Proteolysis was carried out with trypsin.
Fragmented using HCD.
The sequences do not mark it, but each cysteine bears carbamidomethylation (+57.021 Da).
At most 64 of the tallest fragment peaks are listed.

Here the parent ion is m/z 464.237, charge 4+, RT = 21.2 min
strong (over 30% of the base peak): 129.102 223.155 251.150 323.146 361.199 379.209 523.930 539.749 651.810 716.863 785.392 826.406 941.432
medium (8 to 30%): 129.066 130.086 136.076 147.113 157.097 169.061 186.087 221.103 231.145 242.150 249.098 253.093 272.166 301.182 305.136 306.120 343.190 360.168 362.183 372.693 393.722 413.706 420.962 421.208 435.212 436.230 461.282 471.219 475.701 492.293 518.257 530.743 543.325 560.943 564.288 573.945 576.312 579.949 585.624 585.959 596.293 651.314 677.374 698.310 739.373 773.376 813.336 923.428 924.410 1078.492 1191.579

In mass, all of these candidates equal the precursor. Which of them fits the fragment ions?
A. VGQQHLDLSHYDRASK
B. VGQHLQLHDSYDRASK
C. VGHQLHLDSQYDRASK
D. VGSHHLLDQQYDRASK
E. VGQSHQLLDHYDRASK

VGQHLQLHDSYDRASK, choice B.

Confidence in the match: 99%
Marked peaks:
- y8+, 941.432
- y7+, 826.406
- a2+, 129.102
- y9++, 539.749
- y13+++, 523.930
- int. HL, 251.150
- y13++, 785.392
- y12++, 716.863
- int. GQH, 323.146
- int. QHL, 379.209
- y11-NH3++, 651.810
- int. HL-CO, 223.155
- y15+++ M+1, 585.959
- int. LQ, 242.150
- int. GQ, 186.087
- y6+, 739.373
- y9+, 1078.492
- int. HLQL, 492.293
- int. HD, 253.093
- y4+, 461.282
- y8++, 471.219
- y7++, 413.706
- y1+, 147.113
- y10++, 596.293
- y1-NH3+, 130.086
- y11-H2O++, 651.314
- y15+++, 585.624
- y9+++, 360.168
- y8-H2O+, 923.428
- y8-NH3+, 924.410
- y5+, 576.312
- y9-H2O++, 530.743
- b2+, 157.097
- y4++, 231.145
- imm Y, 136.076
- int. GQHL, 436.230
- y10+, 1191.579